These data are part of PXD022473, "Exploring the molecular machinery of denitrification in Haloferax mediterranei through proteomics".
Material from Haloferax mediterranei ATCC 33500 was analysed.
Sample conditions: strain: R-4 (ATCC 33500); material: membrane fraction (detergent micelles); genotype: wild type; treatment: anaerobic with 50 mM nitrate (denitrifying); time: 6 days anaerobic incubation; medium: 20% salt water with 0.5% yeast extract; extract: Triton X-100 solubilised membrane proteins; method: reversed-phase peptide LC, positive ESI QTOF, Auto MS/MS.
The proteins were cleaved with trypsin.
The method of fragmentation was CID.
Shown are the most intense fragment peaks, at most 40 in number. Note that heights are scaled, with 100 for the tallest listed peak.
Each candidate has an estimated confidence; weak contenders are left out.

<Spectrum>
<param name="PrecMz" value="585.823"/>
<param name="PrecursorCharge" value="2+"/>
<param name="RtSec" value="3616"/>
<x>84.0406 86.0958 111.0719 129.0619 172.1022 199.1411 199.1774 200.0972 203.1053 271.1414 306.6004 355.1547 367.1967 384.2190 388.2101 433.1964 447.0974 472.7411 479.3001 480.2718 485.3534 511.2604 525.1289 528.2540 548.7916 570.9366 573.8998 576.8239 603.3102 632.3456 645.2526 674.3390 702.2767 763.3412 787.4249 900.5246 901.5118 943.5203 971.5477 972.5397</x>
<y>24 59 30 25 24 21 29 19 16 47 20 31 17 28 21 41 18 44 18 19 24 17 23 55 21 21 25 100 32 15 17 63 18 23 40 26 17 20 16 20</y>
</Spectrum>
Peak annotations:
mz,ion
433.1964,y3
603.3102,y5
674.3390,y6
787.4249,y7
900.5246,y8
971.5477,y9
271.1414,b3
384.2190,b4
367.1967,b4-NH3
479.3001,b5-H2O
480.2718,b5-NH3
576.8239,p-H2O^2
86.0958,L/I immonium
Candidates:
1. QAALLAAVEER, probable
Modified residues: none; Chemical formula: C50H87N15O17; Backbone bonds with an ion: 6 of 10